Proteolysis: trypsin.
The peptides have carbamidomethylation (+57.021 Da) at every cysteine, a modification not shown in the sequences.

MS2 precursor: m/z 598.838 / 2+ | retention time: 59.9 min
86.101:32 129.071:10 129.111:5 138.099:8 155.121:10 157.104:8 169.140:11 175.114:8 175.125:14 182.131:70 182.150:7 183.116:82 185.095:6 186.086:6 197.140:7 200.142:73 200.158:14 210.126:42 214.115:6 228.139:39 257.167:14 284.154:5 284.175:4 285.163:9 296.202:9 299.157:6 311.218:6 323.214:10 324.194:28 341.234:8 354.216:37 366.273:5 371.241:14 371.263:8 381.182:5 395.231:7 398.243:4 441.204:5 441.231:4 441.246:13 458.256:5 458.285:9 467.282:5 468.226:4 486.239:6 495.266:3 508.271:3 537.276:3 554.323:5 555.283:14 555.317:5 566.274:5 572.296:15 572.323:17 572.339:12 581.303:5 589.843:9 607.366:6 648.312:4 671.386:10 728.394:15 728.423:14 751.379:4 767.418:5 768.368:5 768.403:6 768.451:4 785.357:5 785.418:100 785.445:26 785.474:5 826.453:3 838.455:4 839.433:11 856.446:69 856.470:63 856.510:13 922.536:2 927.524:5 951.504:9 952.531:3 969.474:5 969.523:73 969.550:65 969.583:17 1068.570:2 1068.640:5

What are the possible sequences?
QVIAGGVNSPVR (almost certain)

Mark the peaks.
371.241	y3
572.323	y5
671.386	y6
728.394	y7
785.418	y8
856.470	y9
969.550	y10
826.453	b9
354.216	y3-NH3
441.246	y4-NH3
555.283	y5-NH3
767.418	y8-H2O
768.403	y8-NH3
838.455	y9-H2O
839.433	y9-NH3
952.531	y10-NH3
210.126	b2-H2O
323.214	b3-H2O
324.194	b3-NH3
395.231	b4-NH3
607.366	b7-H2O
200.142	a2
589.843	prec-H2O++

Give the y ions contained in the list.
y3, y5, y6, y7, y8, y9 and y10.

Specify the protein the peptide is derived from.
Glutamate-1-semialdehyde 2,1-aminomutase (hemL, P56115, Helicobacter pylori), residues 15 to 26.

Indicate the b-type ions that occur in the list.
b9.